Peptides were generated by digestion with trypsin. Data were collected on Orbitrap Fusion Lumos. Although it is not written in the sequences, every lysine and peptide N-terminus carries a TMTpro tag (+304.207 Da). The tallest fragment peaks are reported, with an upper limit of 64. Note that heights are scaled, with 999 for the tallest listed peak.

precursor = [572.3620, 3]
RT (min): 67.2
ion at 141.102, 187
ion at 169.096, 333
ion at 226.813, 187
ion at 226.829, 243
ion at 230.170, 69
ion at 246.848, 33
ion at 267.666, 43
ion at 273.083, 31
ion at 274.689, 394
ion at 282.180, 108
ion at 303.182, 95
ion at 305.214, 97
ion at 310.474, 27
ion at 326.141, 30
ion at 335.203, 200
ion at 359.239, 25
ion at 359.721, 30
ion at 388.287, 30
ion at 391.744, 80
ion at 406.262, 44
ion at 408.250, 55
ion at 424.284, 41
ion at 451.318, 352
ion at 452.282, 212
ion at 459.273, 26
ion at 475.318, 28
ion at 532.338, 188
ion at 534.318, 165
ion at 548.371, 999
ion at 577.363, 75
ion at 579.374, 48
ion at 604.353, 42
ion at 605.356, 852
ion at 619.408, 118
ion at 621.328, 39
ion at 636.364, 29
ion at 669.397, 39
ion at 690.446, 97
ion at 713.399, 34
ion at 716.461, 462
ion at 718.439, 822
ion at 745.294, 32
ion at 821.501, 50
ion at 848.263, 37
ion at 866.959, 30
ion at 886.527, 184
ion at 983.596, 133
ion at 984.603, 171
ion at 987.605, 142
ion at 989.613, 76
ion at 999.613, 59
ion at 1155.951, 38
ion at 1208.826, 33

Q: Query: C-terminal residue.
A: K, lysine.

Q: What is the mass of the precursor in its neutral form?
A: The expression (m/z − 1.00728) × 3 evaluates to 1714.064 Da.

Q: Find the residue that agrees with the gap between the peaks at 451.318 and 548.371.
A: A residue mass of 97.053, that of proline (P), matches the observed gap of 97.053.

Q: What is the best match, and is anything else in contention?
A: TQAIPALPAPK
Assignment confidence: 99%

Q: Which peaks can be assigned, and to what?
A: 141.102 int PA-CO | 169.096 int PA | 274.689 y(2)++ | 282.180 int AIP | 305.214 cleaved tag | 406.262 b(1) | 451.318 y(1) | 534.318 b(2) | 548.371 y(2) | 577.363 a(3) | 605.356 b(3) | 619.408 y(3) | 690.446 a(4) | 716.461 y(4) | 718.439 b(4) | 886.527 b(6) | 999.613 b(7)

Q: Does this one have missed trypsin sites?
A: There are none.

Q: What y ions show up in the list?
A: y1, y2, y3 and y4.

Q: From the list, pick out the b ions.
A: b1, b2, b3, b4, b6 and b7.

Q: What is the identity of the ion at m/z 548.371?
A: m/z: 548.371 | Ion: y(2) | Description: the last 2 residues (PK), charge 1+